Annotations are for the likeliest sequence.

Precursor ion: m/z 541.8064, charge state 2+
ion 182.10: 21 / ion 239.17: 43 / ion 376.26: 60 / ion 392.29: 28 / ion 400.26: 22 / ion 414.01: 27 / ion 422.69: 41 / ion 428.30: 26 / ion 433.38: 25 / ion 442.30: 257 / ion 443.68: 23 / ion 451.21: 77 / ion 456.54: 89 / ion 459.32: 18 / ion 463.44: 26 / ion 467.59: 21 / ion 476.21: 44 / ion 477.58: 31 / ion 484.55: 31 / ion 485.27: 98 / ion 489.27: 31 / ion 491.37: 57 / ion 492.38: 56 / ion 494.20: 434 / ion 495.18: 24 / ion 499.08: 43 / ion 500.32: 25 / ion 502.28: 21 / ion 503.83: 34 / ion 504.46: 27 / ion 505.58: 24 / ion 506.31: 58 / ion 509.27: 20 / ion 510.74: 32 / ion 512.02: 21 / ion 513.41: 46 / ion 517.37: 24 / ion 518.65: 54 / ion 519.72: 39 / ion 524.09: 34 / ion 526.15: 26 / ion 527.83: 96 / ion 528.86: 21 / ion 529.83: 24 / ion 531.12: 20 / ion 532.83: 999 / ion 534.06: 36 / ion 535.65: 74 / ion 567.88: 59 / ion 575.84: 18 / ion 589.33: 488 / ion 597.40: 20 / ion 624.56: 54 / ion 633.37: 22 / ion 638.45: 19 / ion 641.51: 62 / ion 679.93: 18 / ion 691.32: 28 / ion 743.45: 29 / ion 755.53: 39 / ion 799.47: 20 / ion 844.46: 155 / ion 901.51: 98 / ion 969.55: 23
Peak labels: 182.10: y1 +Y, 239.17: y2 +G, 494.20: y5 +PGT, 442.30: b2 +[TMT6plex]-VL, 589.33: b3 +F, 743.45: b5 +PG, 844.46: b6 +T, 901.51: b7 +G, 476.21: y5-18, 532.83: parent-18^2, 495.18: y5 13C
Proposed peptide: [TMT6plex]-VLFPGTGY
Reliability: 0.95
Modifications: a TMT 6/10/11-plex tag on the N-terminus
Calculated mass: 1081.6011 Da
Matched intensity: 57%
Bonds covered: 5 of 7
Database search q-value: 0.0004
Protein: Fatty acid synthase (Fasn, P12785)
Protein's organism: Rattus norvegicus

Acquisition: The sample analysed here came from Rattus norvegicus. Sample details: strain: Han Wistar (RjHan:WI); time: 12 weeks on diet; diet: CDAA and CSAA animals mixed in one TMT plex. For digestion, trypsin was used. Fragmentation was carried out by CID, with Orbitrap Fusion Lumos as the instrument. Fragments were measured at unit resolution, so match them within 0.5 m/z.